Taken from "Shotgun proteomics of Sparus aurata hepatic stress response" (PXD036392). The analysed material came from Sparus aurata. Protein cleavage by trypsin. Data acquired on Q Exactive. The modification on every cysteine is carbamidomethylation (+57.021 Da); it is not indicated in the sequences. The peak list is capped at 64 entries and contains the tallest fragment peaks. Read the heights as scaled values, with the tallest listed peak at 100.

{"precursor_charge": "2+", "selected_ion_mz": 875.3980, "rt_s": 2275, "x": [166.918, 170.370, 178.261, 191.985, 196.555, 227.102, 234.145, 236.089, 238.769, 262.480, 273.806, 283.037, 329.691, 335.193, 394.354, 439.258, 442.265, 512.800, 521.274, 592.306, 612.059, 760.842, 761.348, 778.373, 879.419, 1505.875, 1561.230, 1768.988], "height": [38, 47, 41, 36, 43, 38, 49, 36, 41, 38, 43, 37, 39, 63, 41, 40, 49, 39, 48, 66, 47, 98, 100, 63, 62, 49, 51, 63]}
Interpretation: AASPEGTQETAN(+0.98)AWTSK - highly likely
PTMs: deamidation on N12; Theoretical neutral mass: 1748.7853 Da; Matched intensity: 39%; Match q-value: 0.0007; Protein match: Vigilin (HDLBP, A0A671VJ82); Protein positions: 55-71; Order not shown by the fragments: A1-S3, P4-E9, A11-N12, S16-K17
Annotation:
761.348  y7-NH3+
760.842  y14++
592.306  y5+
778.373  y7+
335.193  y3+
879.419  y8+
234.145  y2+
521.274  y4+